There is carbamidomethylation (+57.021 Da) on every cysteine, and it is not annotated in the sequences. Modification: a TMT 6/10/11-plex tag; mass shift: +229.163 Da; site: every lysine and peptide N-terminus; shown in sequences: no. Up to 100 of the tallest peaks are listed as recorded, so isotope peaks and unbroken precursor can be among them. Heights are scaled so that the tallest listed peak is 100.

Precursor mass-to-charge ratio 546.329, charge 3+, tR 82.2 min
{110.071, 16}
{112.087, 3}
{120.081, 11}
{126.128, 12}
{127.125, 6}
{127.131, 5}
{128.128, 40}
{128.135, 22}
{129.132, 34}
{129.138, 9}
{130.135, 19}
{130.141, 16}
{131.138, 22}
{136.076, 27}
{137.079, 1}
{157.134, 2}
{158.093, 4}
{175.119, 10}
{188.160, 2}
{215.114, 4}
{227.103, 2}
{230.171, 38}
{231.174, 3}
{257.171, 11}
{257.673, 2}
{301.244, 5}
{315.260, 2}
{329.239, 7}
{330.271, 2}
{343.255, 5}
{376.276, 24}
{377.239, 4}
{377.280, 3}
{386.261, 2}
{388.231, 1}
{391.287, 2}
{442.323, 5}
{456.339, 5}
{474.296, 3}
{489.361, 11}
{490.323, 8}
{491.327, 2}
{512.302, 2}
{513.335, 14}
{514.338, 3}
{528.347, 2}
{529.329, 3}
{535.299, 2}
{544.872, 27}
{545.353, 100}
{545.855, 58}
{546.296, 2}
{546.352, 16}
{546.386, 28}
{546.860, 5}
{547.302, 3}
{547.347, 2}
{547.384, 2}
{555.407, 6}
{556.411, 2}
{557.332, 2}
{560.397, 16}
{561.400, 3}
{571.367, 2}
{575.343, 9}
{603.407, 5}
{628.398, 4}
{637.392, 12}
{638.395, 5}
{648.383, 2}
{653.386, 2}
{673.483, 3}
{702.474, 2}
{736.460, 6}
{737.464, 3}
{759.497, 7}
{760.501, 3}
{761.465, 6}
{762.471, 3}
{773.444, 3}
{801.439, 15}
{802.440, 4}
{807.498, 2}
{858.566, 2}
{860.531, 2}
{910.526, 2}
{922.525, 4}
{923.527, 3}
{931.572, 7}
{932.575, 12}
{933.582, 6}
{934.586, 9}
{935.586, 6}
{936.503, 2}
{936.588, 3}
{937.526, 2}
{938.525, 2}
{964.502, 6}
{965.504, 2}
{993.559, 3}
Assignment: LMTPEYIALK
Confidence in the match: confident, 99%
Also possible: nothing close
Chemical formula: C71[13C]8H131N13[15N]2O19S | Calculated monoisotopic mass: 1635.9675 Da | Bond coverage: 8 of 9 | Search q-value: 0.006 | Organism: Synechococcus elongatus | Order taken from the database: P4-E5
Annotated peaks:
mz,ion
126.128,reporter
127.125,reporter
127.131,reporter
128.128,reporter
128.135,reporter
129.132,reporter
129.138,reporter
130.135,reporter
130.141,reporter
131.138,reporter
136.076,imm(Y)
137.079,imm(Y)+i
230.171,cleaved tag
231.174,cleaved tag+i
315.260,a1
343.255,b1
376.276,y1
377.280,y1+i
474.296,b2
489.361,y2
557.332,b3-H2O
560.397,y3
561.400,y3+i
575.343,b3
673.483,y4
773.444,a5
801.439,b5
802.440,b5+i
936.503,a6
964.502,b6
965.504,b6+i

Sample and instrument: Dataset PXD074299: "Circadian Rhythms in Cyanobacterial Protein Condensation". This sample is of Synechococcus elongatus PCC 7942 = FACHB-805 origin. Recorded for this sample: strain: PCC 7942; time: dusk; extract: soluble supernatant fraction. Digestion enzyme: trypsin. The fragmentation method was HCD, and the measurements were made on Orbitrap Fusion Lumos.